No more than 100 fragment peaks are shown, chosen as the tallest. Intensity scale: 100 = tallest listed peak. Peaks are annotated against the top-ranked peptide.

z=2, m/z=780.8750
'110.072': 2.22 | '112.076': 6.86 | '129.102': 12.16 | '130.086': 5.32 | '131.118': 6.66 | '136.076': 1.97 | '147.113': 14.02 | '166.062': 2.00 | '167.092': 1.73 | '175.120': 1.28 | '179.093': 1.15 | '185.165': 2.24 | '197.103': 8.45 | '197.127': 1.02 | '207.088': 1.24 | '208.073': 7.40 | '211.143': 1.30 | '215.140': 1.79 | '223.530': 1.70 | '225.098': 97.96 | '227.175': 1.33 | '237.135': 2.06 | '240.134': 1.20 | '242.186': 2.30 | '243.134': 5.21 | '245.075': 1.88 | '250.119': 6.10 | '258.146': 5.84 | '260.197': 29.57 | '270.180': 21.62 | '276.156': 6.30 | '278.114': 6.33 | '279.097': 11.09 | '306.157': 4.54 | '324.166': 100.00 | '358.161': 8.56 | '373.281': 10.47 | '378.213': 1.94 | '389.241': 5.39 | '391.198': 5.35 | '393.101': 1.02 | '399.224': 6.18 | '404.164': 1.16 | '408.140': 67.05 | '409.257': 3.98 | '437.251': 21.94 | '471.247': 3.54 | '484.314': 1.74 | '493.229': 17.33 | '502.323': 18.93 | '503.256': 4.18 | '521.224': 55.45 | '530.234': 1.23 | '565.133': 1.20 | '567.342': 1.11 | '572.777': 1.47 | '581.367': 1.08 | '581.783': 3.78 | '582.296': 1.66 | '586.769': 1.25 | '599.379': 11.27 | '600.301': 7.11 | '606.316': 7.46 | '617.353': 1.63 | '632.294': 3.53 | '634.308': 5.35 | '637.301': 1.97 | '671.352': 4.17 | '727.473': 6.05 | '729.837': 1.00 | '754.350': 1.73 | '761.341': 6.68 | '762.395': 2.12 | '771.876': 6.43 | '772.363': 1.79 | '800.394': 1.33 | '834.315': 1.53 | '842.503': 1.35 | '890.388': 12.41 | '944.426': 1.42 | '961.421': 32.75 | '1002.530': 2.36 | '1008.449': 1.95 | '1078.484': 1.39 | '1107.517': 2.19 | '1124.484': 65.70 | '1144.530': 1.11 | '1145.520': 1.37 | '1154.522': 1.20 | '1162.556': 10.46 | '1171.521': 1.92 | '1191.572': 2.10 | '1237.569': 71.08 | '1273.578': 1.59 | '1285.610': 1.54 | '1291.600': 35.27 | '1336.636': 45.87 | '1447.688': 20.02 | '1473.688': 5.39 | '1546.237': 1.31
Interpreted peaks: 175.120 [y1 +R], 503.256 [y5], 632.294 [y6 +E], 761.341 [y7 +E], 890.388 [y8 +E], 961.421 [y9 +A], 1124.484 [y10 +Y], 1237.569 [y11 +I], 1336.636 [y12 +V], 1473.688 [y13 +H], 225.098 [b2 +SH], 324.166 [b3 +V], 437.251 [b4 +I], 671.352 [b6 +YA], 800.394 [b7 +E], 207.088 [b2-H2O], 306.157 [b3-H2O], 197.103 [a2], 409.257 [a4], 237.135 [internal-HV], 110.072 [immonium H], 136.076 [immonium Y]
Best hit: SHVIYAEEEAAGT(+27.99)R (confidence 85%)
Mods: formylation on T13 | Monoisotopic mass: 1559.7216 Da | Precursor mass error: +8.9 ppm | Matched intensity: 49% | Bond coverage: 10 of 13

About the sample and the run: Material from Arabidopsis thaliana was analysed. Sample conditions: strain: Col-0; material: root; treatment: biotin 150 µM, 1 h; extract: streptavidin pull-down of biotinylated proteins. Proteins were cut into peptides with trypsin. Which instrument? Q Exactive HF. The software merged each recognised isotope cluster into one peak at charge 1.